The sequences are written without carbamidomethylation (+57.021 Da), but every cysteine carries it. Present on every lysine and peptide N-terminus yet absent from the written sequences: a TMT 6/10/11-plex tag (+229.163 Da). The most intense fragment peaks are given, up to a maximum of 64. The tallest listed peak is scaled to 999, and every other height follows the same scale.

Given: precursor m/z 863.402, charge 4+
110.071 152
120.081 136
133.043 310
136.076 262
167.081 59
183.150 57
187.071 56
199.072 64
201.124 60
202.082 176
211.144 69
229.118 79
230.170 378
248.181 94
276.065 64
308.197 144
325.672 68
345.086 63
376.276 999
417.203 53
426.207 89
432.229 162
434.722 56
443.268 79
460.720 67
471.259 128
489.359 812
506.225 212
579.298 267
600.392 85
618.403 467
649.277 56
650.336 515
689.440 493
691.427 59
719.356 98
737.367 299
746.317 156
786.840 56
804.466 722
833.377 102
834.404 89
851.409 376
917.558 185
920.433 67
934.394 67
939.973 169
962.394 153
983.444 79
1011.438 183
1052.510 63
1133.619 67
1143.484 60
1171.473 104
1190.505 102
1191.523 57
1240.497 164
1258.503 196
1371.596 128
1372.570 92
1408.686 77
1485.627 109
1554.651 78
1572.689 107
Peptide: SDFASNCCSINSPPLYCDSEIDAELK
Reliability: high, 99%
Mods: only the fixed ones
Formula: C140[13C]8H230N34[15N]2O52S3
Theoretical neutral mass: 3449.5831 Da
Share of listed intensity explained: 81%
Backbone bonds with an ion: 19 of 25
Protein: Vitamin D-binding protein (GC, P02774)
Position in protein: 446-471
Termini: one end was not made by the enzyme
What each peak is:
110.071 152 ?
120.081 136 imm. F
133.043 310 imm. C(cam)
136.076 262 imm. Y
167.081 59 ?
183.150 57 int PL-CO
187.071 56 int DA
199.072 64 ?
201.124 60 int SI
202.082 176 int SN
211.144 69 int PL
229.118 79 int ID
230.170 378 tag ion
248.181 94 ?
276.065 64 int CD
308.197 144 int PPL
325.672 68 ?
345.086 63 ?
376.276 999 y1+
417.203 53 ?
426.207 89 ?
432.229 162 b2+
434.722 56 ?
443.268 79 ?
460.720 67 ?
471.259 128 int PPLY
489.359 812 y2+
506.225 212 ?
579.298 267 b3+
600.392 85 y3-H2O+
618.403 467 y3+
649.277 56 ?
650.336 515 b4+
689.440 493 y4+
691.427 59 ?
719.356 98 b5-H2O+
737.367 299 b5+
746.317 156 int PPLYCD
786.840 56 ?
804.466 722 y5+
833.377 102 ?
834.404 89 y12-NH3++
851.409 376 b6+
917.558 185 y6+
920.433 67 ?
934.394 67 ?
939.973 169 y14++
962.394 153 ?
983.444 79 a7+
1011.438 183 b7+
1052.510 63 ?
1133.619 67 y8+
1143.484 60 ?
1171.473 104 b8+
1190.505 102 ?
1191.523 57 ?
1240.497 164 b9-H2O+
1258.503 196 b9+
1371.596 128 b10+
1372.570 92 ?
1408.686 77 y10+
1485.627 109 b11+
1554.651 78 b12-H2O+
1572.689 107 ?

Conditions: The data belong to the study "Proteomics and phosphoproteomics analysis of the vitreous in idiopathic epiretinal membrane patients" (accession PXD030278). The sample was prepared from Homo sapiens. Sample details: material: vitreous humor. Protease for the digest: trypsin. Spectra were recorded on Orbitrap Exploris 480 using HCD fragmentation.